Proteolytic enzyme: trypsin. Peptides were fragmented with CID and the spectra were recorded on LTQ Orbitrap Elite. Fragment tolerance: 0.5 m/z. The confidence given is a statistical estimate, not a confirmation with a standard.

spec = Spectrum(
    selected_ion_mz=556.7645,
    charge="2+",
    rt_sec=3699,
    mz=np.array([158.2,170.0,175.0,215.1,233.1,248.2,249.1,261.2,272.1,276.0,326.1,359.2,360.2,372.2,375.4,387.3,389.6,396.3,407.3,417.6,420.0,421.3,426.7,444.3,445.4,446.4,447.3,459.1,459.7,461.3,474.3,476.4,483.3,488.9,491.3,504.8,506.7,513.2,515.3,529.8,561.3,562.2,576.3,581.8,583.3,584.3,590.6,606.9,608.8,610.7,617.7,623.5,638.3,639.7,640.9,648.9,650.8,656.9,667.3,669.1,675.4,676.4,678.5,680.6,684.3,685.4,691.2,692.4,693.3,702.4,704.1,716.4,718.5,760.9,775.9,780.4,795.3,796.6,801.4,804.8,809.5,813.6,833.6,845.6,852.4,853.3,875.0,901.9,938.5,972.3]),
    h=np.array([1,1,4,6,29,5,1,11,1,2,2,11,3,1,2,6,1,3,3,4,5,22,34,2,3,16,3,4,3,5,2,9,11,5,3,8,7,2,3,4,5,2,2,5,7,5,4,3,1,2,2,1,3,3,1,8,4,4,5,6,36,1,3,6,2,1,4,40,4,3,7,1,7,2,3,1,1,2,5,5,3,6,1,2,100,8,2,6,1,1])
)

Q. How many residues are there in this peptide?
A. 9 amino acid residues.

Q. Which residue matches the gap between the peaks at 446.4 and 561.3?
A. The residue mass of aspartate (D) is 115.0, which matches the gap of 114.9.

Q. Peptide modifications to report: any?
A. Yes, carbamidomethylation on C3.

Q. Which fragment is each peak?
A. 359.2 y3 +ALR; 446.4 y4 +S; 561.3 y5 +D; 692.4 y6 +M; 852.4 y7 +C[+57.0215]; 426.7 y7(2+); 483.3 y8(2+) +L; 261.2 b2 +FL; 421.3 b3 +C[+57.0215]; 667.3 b5 +MD; 675.4 y6-NH3; 233.1 a2; 360.2 y3 iso1; 447.3 y4 iso1; 562.2 y5 iso1; 676.4 y6-NH3 iso1; 693.3 y6 iso1; 853.3 y7 iso1

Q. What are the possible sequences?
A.
  FLC[+57.0215]MDSALR: very strong, 99%

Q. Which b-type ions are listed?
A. b2, b3 and b5.

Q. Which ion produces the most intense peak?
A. The signal at m/z 852.4 corresponds to y7, namely the last 7 residues (CMDSALR), charge 1+.